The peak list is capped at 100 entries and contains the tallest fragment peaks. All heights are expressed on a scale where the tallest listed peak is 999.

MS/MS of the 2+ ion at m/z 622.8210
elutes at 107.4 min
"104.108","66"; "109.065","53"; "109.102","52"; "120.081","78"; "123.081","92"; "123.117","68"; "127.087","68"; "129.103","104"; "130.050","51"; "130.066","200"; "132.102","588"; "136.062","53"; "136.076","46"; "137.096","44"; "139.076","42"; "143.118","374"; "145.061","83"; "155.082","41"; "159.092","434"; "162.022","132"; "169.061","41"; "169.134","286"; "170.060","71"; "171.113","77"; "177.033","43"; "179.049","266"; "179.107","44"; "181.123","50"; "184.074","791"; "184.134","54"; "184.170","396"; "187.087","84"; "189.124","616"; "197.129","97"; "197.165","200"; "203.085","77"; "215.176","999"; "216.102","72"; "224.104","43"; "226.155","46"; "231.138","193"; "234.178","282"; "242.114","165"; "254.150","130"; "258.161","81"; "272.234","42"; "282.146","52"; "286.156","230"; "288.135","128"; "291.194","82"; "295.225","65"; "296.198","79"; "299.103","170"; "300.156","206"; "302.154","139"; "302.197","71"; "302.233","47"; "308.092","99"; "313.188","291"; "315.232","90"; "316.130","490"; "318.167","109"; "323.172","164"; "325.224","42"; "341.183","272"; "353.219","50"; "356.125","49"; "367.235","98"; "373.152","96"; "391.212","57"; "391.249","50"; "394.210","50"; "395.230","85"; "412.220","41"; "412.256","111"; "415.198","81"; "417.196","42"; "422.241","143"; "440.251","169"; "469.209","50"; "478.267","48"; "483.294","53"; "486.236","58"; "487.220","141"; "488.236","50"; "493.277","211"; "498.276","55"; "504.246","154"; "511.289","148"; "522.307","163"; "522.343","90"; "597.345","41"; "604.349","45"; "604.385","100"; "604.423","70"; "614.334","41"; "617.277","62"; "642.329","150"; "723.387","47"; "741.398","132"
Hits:
  SGPVVAMVWEGL | high
Formula: C57H89N13O16S | Error: +0.3 ppm | Cleavages seen: 10 of 11
Peak identities: y1 132.102; y2 189.124; y3 318.167; y4 504.246; b2 145.061; b3 242.114; b4 341.183; b5 440.251; b6 511.289; b7 642.329; b8 741.398; y2-18 171.113; y3-18 300.156; y4-18 486.236; b3-18 224.104; b4-18 323.172; b5-18 422.241; b6-18 493.277; b8-18 723.387; a4 313.188; a5 412.256; a6 483.294; a7 614.334; internal GPV 254.150; internal PVV 296.198; internal VAM 302.154; internal GPVV 353.219; internal PVVA 367.235; internal WEG 373.152; internal VWE 415.198; internal MVW 417.196; internal AMVW 488.236; internal PVVAM 498.276; internal PVVAMV 597.345; immonium W 159.092

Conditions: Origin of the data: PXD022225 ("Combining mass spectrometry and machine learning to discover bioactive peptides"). The sample is from Mus musculus. Heat-stabilized tissue extracted with 0.5% acetic acid or 6 M urea, 10 kDa MWCO filtration, C8 StageTips, no reduction/alkylation; nano-LC C18 160 min gradient on Q Exactive/QE HF, top6 HCD DDA. No protease digestion was performed before the peptides were measured. Fragmentation was carried out by HCD.